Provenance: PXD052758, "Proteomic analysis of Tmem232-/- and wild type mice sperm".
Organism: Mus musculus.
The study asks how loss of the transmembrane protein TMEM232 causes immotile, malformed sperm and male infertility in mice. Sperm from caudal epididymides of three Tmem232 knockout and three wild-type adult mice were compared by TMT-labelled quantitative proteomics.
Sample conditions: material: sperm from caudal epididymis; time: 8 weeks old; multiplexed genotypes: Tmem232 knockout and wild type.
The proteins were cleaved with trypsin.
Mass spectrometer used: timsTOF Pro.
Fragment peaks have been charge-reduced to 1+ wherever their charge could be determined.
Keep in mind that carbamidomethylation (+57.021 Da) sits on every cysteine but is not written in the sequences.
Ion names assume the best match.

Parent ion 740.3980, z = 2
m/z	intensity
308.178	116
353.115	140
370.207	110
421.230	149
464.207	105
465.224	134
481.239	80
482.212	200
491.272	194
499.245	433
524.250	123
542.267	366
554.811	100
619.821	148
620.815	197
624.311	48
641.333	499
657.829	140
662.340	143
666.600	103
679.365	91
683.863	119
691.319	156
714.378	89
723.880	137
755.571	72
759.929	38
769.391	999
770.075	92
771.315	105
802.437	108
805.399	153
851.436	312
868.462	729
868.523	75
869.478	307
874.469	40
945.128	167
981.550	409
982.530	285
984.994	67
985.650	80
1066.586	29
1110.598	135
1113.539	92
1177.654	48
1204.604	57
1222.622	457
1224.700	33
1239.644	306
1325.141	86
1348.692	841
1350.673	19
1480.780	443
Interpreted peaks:
| m/z | ion |
|---|---|
| 370.207 | b3 |
| 481.239 | b4-H2O |
| 491.272 | y8 2+ |
| 499.245 | b4 |
| 524.250 | y4-H2O |
| 542.267 | y4 |
| 619.821 | y10 2+ |
| 624.311 | y5-NH3 |
| 641.333 | y5 |
| 683.863 | y11 2+ |
| 769.391 | y6 |
| 851.436 | y7-NH3 |
| 868.462 | y7 |
| 981.550 | y8 |
| 1110.598 | y9 |
| 1348.692 | y11-H2O |
Top candidate: LQQELVQVTHER
Match probability: 99%
Modifications: none; Error: -1.8 ppm; Explained intensity: 52%; From protein: Coiled-coil domain-containing protein 40 (Ccdc40, Q8BI79); Protein positions: 830-841; Species: Mus musculus; Order not shown by the fragments: T9-R12